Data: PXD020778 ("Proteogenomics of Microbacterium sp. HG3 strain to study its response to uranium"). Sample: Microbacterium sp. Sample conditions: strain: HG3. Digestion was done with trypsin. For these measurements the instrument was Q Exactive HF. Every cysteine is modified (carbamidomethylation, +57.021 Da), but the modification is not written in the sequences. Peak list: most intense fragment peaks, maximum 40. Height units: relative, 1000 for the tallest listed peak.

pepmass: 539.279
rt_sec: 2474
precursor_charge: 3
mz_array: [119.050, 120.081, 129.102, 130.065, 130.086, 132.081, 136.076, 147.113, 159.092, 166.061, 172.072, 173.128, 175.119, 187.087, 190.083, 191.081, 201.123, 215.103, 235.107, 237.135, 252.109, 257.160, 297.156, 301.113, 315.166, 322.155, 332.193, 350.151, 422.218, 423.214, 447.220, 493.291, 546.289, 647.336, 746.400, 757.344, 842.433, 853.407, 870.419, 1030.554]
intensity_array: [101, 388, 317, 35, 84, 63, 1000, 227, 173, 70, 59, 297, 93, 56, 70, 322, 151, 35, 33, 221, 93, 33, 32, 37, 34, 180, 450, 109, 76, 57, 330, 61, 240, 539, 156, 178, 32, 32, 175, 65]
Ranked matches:
1. YWVHNGLVTVDGQK	99%
Modified residues: none; Chemical formula: C74H110N20O21; Monoisotopic mass: 1614.8154 Da; Share of listed intensity explained: 80%; Bonds covered: 9 of 13; Neutral mass: 1614.815 Da; Stretches of unproven order: Y1-W2, V3-H4, N5-G6, G12-Q13
Annotated peaks: 147.113: y1; 332.193: y3; 447.220: y4; 546.289: y5; 647.336: y6; 746.400: y7; 1030.554: y10; 350.151: b2; 757.344: b6; 870.419: b7; 129.102: y1-H2O; 130.086: y1-NH3; 257.160: y2-H2O; 315.166: y3-NH3; 853.407: b7-NH3; 322.155: a2; 842.433: a7; 172.072: int. NG; 173.128: int. VT-CO; 201.123: int. VT; 215.103: int. VD; 237.135: int. VH; 252.109: int. HN; 301.113: int. DGQ; 422.218: int. HNGL; 423.214: int. WVH; 136.076: imm(Y); 159.092: imm(W)